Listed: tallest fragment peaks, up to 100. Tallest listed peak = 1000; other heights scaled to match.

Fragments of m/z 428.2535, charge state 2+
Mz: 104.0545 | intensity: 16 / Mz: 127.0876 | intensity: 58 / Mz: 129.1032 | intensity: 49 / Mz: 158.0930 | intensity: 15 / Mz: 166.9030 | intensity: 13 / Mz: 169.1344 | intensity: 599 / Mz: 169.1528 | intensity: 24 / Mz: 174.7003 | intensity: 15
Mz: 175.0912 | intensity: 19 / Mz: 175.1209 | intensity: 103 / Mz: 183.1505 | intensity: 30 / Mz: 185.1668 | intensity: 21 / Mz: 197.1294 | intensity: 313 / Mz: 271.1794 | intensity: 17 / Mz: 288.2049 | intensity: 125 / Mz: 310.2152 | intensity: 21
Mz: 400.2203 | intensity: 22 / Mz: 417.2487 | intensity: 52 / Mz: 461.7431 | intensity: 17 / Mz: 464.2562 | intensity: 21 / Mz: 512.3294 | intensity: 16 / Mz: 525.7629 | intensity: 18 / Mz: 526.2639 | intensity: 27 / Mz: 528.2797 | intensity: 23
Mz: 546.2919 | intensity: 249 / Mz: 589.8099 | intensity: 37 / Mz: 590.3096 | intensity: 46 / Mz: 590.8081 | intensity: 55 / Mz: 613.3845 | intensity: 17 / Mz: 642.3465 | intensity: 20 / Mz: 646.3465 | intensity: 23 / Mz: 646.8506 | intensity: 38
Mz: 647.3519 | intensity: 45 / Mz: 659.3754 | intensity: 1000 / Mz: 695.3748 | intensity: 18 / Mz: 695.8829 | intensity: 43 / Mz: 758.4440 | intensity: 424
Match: PVIEELR [99%]
Modified residues: none; Chemical formula: C38H66N10O12; Theoretical neutral mass: 854.4862 Da; Share of listed intensity explained: 82%; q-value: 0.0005; Specificity: one end was not made by the enzyme
Assigned peaks:
mz,ion
175.1209,y1
288.2049,y2
417.2487,y3
546.2919,y4
659.3754,y5
758.4440,y6
197.1294,b2
310.2152,b3
158.0930,y1-NH3
271.1794,y2-NH3
400.2203,y3-NH3
528.2797,y4-H2O
642.3465,y5-NH3
169.1344,a2

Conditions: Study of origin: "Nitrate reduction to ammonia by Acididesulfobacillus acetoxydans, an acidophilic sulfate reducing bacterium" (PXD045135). Organism(s): Acididesulfobacillus acetoxydans. Sample conditions: strain: DSM 29876; material: cells; medium: anoxic basal medium with glycerol and yeast extract; time: mid-exponential phase; treatment: nitrate as electron acceptor (20 mM nitrate). Protease: trypsin. Acquisition details: instrument Orbitrap Exploris 480, fragmentation HCD.